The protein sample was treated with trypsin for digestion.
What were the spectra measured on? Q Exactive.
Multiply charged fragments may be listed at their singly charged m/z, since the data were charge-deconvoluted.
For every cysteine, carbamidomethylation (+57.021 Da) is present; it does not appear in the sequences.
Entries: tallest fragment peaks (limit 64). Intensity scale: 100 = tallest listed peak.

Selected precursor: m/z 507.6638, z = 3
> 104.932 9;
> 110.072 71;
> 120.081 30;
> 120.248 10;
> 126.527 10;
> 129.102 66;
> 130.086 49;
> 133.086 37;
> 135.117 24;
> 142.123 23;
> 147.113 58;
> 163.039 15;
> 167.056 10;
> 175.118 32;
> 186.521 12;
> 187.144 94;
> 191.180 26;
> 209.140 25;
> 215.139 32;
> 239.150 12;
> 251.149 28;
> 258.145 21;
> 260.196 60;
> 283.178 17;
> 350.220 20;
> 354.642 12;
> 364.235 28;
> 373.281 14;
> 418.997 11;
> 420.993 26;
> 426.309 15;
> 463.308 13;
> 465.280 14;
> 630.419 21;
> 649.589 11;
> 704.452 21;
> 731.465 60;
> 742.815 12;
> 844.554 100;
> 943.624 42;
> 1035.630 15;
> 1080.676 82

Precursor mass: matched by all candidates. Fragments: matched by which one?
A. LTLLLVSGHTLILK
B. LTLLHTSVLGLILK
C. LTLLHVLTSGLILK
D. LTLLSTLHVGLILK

Selected: C, LTLLHVLTSGLILK. Per candidate, the matched b and y ions number 8 for A, 9 for B, 12 for C and 8 for D.

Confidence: 99%
Peak labels: 110.072 is imm H, 129.102 is y1-H2O, 130.086 is y1-NH3, 147.113 is y1, 187.144 is y3^2+, 215.139 is b2, 251.149 is int. LH, 258.145 is int. SGL, 260.196 is y2, 350.220 is int. LHV, 364.235 is int. LLH, 373.281 is y3, 463.308 is y9-H2O^2+, 465.280 is int. TLLH, 630.419 is y6, 704.452 is y13^2+, 731.465 is y7, 844.554 is y8, 943.624 is y9, 1035.630 is b10, 1080.676 is y10